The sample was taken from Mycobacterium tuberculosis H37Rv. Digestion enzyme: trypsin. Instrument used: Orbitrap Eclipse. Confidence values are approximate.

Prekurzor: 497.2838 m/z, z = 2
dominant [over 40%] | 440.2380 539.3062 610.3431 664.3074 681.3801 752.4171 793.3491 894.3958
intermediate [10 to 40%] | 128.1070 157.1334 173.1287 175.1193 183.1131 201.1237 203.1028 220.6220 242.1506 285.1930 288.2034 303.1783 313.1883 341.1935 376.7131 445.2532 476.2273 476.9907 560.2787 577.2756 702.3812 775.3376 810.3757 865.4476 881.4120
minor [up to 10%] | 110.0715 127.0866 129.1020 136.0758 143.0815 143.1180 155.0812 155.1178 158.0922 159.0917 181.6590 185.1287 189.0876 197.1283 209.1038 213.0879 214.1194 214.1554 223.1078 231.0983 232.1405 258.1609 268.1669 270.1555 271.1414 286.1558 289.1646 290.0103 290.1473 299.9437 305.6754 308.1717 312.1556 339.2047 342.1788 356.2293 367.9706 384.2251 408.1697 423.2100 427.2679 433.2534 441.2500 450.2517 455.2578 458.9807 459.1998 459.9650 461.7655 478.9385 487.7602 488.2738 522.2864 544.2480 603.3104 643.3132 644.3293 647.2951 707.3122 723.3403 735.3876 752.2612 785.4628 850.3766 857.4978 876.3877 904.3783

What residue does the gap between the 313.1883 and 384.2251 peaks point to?
The gap comes to 71.0368. The residue that fits is alanine (A), residue mass 71.0371.

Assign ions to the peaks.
{"175.1193": "y1", "232.1405": "y2", "303.1783": "y3", "440.2380": "y4", "539.3062": "y5", "270.1555": "y5^2", "610.3431": "y6", "305.6754": "y6^2", "681.3801": "y7", "341.1935": "y7^2", "752.4171": "y8", "376.7131": "y8^2", "433.2534": "y9^2", "461.7655": "y10^2", "242.1506": "b3", "313.1883": "b4", "384.2251": "b5", "455.2578": "b6", "158.0922": "y1-NH3", "423.2100": "y4-NH3", "735.3876": "y8-NH3", "214.1554": "a3", "285.1930": "a4", "356.2293": "a5", "427.2679": "a6", "488.2738": "precursor-H2O^2", "143.0815": "int. AA", "157.1334": "int. IA-CO", "185.1287": "int. IA", "209.1038": "int. HA", "214.1194": "int. AAA", "308.1717": "int. AVH", "110.0715": "Imm-H"}

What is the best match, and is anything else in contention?
* AGIAAAVHAGR - confident
Probable co-eluting peptide: VTESTWDR/2 at m/z 497.24, with b2 201.1237, y2 290.1473, y3 476.2273, y4 577.2756, y5 664.3074, y6 793.3491, y7 894.3958